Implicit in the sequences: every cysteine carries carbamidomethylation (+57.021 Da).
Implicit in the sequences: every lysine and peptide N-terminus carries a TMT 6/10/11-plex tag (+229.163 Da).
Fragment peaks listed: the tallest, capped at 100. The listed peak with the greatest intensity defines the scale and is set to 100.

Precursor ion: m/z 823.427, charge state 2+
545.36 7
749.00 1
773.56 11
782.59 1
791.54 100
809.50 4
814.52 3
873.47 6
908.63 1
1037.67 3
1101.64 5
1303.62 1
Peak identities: 873.47 (y6), 1101.64 (y8 +LD), 1303.62 (y10 +SD), 773.56 (b5), 814.52 (precursor-H2O^2)
Peptide: LSDLDYM(+15.99)QFIR - 90%
PTMs: oxidation on M7 | Chemical formula: C71[13C]4H117N16[15N]O22S | Monoisotopic mass: 1644.8384 Da | Taxon: Homo sapiens | Neutral mass: 1644.839 Da

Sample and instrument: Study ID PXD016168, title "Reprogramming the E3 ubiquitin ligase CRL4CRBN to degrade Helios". Sampled organism(s): Homo sapiens. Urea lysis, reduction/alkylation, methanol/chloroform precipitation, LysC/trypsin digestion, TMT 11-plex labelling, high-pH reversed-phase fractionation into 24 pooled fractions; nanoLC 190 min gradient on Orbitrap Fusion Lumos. Recorded for this sample: run type: fraction series; strain: Jurkat; material: cells; health: T-cell acute lymphoblastic leukemia cell line; time: 4 hours; tmt channels: vehicle (DMSO) x3, ALV1 1 µM, ALV2 1 µM; fraction: 11. Protease used: trypsin. Mass spectrometer: Orbitrap Fusion Lumos. Fragmentation method: CID. MS2 resolution: low (0.5 m/z tolerance).